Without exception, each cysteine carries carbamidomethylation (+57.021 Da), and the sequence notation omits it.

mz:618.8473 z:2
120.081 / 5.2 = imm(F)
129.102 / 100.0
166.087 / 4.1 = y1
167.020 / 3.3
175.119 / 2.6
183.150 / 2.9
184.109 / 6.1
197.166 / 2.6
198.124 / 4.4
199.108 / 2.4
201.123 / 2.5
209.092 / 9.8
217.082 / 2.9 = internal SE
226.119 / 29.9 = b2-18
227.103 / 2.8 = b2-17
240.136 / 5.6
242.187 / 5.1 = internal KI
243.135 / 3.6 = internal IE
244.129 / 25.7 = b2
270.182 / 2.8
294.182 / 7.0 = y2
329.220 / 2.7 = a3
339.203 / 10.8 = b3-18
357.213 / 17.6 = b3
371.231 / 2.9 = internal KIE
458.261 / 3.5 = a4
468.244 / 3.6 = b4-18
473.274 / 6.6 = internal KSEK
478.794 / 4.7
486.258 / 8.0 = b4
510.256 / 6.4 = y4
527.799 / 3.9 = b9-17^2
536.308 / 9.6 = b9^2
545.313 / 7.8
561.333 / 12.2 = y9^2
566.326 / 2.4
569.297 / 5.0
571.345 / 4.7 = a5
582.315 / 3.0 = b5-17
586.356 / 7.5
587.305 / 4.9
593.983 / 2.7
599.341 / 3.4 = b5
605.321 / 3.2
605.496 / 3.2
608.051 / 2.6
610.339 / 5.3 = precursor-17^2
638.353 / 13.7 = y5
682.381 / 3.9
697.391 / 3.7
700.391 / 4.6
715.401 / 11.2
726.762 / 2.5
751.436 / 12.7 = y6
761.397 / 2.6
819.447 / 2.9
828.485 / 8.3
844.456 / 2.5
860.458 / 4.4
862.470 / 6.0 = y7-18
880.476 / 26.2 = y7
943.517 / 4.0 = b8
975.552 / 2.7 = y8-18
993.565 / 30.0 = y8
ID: DKIEIKSEKF - very high, 99%
Theoretical neutral mass: 1235.6762 Da
Explained intensity: 55%
Bonds covered: 8 of 9
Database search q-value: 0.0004
Protein match: Uncharacterized protein LOC113496134 (LOC113496134, A0A7E5VRY9)
Stretches of unproven order: S7-E8

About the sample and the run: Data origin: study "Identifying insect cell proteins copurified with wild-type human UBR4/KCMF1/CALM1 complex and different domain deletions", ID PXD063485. The biological material was derived from Trichoplusia ni. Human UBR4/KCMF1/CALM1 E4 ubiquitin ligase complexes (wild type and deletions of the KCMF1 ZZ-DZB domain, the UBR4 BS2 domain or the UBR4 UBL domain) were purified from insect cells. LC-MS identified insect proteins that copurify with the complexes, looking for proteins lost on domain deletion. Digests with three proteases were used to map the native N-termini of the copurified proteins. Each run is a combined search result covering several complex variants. Experimental condition: strain: High Five cells; material: purified recombinant human UBR4/KCMF1/CALM1 complex with copurified insect proteins; extract: HisTrap affinity and size-exclusion purification. The protease here was Asp-N. Fragmentation was carried out by HCD, with Orbitrap Exploris 480 as the instrument.